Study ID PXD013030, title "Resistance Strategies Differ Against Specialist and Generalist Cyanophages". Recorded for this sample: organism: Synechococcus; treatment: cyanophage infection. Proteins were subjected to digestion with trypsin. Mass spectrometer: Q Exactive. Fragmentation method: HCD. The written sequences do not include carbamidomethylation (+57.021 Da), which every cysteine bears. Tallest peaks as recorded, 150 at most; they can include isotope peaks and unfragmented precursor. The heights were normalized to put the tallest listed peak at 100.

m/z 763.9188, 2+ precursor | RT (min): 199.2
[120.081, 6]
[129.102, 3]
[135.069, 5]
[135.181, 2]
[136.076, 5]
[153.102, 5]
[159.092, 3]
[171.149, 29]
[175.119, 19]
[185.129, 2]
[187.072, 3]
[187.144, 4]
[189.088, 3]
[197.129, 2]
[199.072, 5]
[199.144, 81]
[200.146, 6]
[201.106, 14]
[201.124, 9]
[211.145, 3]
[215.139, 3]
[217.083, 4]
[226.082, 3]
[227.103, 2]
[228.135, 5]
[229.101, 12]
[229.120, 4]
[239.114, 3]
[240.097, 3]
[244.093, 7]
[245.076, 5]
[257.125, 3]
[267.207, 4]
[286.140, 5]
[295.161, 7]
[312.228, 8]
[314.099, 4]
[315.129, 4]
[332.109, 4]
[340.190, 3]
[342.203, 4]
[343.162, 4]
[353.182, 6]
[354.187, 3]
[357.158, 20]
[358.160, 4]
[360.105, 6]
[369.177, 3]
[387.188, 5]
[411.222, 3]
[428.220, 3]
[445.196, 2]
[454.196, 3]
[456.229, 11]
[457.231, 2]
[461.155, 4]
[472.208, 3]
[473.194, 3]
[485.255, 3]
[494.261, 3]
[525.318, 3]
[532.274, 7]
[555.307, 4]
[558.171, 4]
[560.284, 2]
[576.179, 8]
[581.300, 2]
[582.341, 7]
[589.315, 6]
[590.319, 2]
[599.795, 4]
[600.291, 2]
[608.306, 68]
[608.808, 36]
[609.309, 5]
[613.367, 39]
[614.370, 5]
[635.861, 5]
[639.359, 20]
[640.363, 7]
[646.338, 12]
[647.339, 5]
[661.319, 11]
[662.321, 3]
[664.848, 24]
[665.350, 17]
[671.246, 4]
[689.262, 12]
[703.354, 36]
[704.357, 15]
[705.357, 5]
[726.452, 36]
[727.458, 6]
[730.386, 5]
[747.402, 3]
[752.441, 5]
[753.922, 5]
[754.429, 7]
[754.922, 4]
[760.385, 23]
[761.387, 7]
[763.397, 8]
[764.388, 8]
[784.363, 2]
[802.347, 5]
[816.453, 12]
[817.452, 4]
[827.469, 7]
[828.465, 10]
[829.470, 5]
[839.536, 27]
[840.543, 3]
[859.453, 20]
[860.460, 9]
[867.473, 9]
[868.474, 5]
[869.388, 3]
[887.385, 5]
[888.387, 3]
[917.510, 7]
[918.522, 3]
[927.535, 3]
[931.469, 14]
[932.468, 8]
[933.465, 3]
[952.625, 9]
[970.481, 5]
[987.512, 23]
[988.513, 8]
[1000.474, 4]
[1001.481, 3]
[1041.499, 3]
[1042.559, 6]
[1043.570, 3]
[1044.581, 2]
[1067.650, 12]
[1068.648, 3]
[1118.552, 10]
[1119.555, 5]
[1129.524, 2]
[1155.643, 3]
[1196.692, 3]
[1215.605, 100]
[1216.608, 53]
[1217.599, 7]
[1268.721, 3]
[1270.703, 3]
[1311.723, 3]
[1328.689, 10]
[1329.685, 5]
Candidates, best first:
- VVIPMQVVEEIDR | confident, 99%
PTMs: none | Formula: C67H115N17O21S | Monoisotopic mass: 1525.8174 Da | Precursor error: +3.7 ppm | Intensity explained: 51% | Backbone bonds with an ion: 9 of 12 | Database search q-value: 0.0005 | Observed mass: 1525.823 Da
Assigned peaks: 175.119 y1 | 532.274 y4 | 661.319 y5 | 760.385 y6 | 859.453 y7 | 987.512 y8 | 494.261 y8^2 | 1118.552 y9 | 1215.605 y10 | 608.306 y10^2 | 1328.689 y11 | 664.848 y11^2 | 199.144 b2 | 312.228 b3 | 970.481 y8-NH3 | 485.255 y8-H2O^2 | 599.795 y10-NH3^2 | 171.149 a2 | 201.106 int(PM-CO) | 201.124 int(VE-CO) | 211.145 int(IP) | 228.135 int(QV) | 229.101 int(PM) | 229.120 int(VE) | 357.158 int(PMQ) | 358.160 int(VEE) | 456.229 int(PMQV) | 457.231 int(VVEE) | 200.146 b2 M+1 | 600.291 y10-NH3^2 M+1 | 608.808 y10^2 M+1 | 609.309 y10^2 M+2 | 662.321 y5 M+1 | 665.350 y11^2 M+1 | 761.387 y6 M+1 | 860.460 y7 M+1 | 988.513 y8 M+1 | 1119.555 y9 M+1 | 1216.608 y10 M+1 | 1329.685 y11 M+1
Probable co-eluting peptide: DTDEDLILPVLER (2+, m/z 764.40): 217.083 b2 | 332.109 b3 | 461.155 b4 | 576.179 b5 | 613.367 y5 | 689.262 b6 | 726.452 y6 | 802.347 b7 | 839.536 y7 | 952.625 y8 | 1067.650 y9 | 1196.692 y10 | 1311.723 y11